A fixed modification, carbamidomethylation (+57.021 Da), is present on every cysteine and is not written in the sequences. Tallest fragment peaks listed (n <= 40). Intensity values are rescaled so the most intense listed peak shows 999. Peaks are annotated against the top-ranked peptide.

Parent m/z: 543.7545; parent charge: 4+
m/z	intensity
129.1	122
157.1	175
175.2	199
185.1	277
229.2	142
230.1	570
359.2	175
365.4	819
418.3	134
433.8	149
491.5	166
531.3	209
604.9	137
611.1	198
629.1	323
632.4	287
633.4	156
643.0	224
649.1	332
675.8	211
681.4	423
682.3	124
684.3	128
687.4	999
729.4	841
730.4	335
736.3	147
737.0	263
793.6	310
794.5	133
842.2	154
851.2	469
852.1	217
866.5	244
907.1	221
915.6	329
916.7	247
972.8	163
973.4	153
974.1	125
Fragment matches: 175.2 is y1 +R | 418.3 is y3 +NE | 531.3 is y4 +L | 632.4 is y5 +T | 729.4 is y6 +P | 365.4 is y6^2+ | 866.5 is y7 +H | 433.8 is y7^2+ | 629.1 is y10^2+ +FKD | 736.3 is y12^2+ +SQ | 793.6 is y13^2+ +N | 851.2 is y14^2+ +D | 915.6 is y15^2+ +E | 611.1 is y15^3+ | 972.8 is y16^2+ +N | 649.1 is y16^3+ | 157.1 is y1-18 | 491.5 is y8^2+ or y12^3+ | 633.4 is y5 isotope | 730.4 is y6 isotope
Leading candidate: INNEDNSQFKDHPTLNER picked at isotope +1 (90%); alternatively KLMDQIHDHLEMPELS[Phospho]R (5%)
Modifications: none
Formula: C90H139N29O34
Theoretical neutral mass: 2170.0039 Da
Order not fixed by the main ion series: I1-N2, S7-Q8, F9-D11, N16-E17

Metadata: The sample was obtained from Homo sapiens. Experimental condition: strain: HEK293T; material: cell lysate, soluble fraction; genotype: overexpression of SFB-tagged TLK1 wild type; treatment: bait SFB-TLK1; time: 24 hours after transfection; medium: DMEM with 10% fetal bovine serum; extract: tandem affinity purification (streptavidin, S-protein). The instrument in this experiment was Orbitrap Fusion. Fragment masses are of low resolution, good to about 0.5 m/z.